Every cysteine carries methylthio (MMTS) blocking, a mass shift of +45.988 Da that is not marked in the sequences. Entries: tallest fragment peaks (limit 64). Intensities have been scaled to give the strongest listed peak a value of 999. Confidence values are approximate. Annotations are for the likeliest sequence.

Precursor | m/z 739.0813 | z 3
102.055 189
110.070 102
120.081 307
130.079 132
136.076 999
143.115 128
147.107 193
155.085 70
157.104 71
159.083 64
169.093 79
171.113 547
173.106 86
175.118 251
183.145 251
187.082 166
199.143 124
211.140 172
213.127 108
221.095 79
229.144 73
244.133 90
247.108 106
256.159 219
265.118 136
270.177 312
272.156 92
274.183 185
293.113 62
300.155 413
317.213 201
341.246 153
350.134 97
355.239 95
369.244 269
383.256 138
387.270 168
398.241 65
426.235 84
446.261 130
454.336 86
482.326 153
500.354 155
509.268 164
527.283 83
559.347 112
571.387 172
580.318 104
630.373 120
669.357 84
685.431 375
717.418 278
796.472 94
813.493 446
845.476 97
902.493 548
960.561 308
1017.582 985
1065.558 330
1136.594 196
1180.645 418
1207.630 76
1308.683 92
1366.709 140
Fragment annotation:
102.055 → immonium E
136.076 → immonium Y
171.113 → b2
270.177 → b3
300.155 → int(LEG)
317.213 → y3
369.244 → b4
426.235 → int(PLSGA)
446.261 → y4
454.336 → a5
482.326 → b5
527.283 → int(PLSGAT)
559.347 → y5
630.373 → y6
717.418 → y7
845.476 → y8
902.493 → y9
1065.558 → y10
1136.594 → y11
1207.630 → y12
1308.683 → y13
Possible identities:
  IGVVLPLSGATAAYGQSALEGIK, 65%
  LGVVLPLSGATAAYGQSALEGIK, 35%
Mass alone cannot separate the I and L versions.
Precursor neutral mass: 2214.222 Da

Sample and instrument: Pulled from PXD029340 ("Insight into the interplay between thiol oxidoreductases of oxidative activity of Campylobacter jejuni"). The sample material stems from Campylobacter jejuni subsp. jejuni 81116. Recorded for this sample: strain: 81116; genome: CP000814; material: cells; extract: periplasmic proteins (osmotic shock, TCA precipitation); medium: BHI with 5% fetal bovine serum; time: 16-18 h; setting: microaerobic, 37 °C. The protease here was trypsin. Which instrument? Q Exactive.